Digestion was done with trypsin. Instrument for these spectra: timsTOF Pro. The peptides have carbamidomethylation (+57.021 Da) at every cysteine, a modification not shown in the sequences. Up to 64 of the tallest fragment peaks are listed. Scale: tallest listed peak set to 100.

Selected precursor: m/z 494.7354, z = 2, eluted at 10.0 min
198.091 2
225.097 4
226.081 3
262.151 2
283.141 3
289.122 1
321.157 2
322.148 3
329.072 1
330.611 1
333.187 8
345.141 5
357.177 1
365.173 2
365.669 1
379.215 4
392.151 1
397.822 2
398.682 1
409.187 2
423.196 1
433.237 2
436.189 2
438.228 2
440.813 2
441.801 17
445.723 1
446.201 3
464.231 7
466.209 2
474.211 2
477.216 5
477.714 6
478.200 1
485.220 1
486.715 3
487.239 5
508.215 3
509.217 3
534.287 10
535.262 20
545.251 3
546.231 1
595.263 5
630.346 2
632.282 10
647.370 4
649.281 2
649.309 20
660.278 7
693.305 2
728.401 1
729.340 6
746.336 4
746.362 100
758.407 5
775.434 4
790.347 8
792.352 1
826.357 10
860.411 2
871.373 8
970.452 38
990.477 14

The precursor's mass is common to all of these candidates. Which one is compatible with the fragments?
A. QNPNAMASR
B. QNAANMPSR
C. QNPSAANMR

Best fit: A

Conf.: 0.99
Assigned peaks: 225.097 = b2-H2O; 226.081 = b2-NH3; 262.151 = y2; 283.141 = internal-PNA; 322.148 = b3-H2O; 333.187 = y3; 365.173 = y7-NH3++; 436.189 = b4-H2O; 464.231 = y4; 485.220 = internal-PNAMA; 508.215 = b5-NH3; 535.262 = y5; 632.282 = y6-NH3; 649.309 = y6; 729.340 = y7-NH3; 746.362 = y7; 860.411 = y8